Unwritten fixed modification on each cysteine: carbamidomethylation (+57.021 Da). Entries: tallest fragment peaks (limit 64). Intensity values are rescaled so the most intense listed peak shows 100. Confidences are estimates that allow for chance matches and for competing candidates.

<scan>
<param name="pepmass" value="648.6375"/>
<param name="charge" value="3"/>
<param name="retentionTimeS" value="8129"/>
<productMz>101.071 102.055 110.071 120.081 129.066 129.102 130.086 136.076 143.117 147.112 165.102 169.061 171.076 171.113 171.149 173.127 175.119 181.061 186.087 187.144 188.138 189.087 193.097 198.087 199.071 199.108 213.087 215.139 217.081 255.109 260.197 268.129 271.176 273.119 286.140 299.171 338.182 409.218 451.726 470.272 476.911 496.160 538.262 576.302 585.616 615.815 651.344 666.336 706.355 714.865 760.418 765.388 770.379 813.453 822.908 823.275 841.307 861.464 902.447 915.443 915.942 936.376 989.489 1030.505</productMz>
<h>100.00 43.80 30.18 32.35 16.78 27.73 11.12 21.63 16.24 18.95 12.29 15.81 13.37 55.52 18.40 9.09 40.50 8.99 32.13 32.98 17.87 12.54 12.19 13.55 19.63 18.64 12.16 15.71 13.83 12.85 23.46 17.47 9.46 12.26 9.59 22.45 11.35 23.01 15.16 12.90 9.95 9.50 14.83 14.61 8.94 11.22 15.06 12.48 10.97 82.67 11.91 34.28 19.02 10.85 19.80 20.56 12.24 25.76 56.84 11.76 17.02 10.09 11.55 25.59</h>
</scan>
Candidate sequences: {"ECSHPTEIETLANSDIK": "90%"}
Mods: only the fixed ones
Elemental formula: C80H130N22O32S
Calculated mass: 1942.8942 Da
Precursor error: -1.8 ppm
Matched intensity: 18%
Bond coverage: 6 of 16
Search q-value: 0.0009
Source protein: RCC1-like domain-containing protein (TRIADDRAFT_58118, B3S0X4)
Fragment annotation: 102.055: a1; 110.071: H immonium; 129.102: y1-18; 861.464: y8; 260.197: y2; 147.112: y1; 576.302: y5; 841.307: b7; 760.418: y7; 130.086: y1-17; 936.376: b8-18; 496.160: b4-18
Looks chimeric with: LGQSEPTSLQHNLEAYR, 3+, precursor 648.33. Ions: 171.113: b2; 175.119: y1; 299.171: b3; 338.182: y2; 409.218: y3; 538.262: y4; 651.344: y5; 765.388: y6; 902.447: y7; 1030.505: y8

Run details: The sample analysed here came from Trichoplax sp. H2. The sample: material: whole animals. Proteins were cut into peptides with trypsin. Tandem mass spectra were obtained on Q Exactive by means of HCD fragmentation.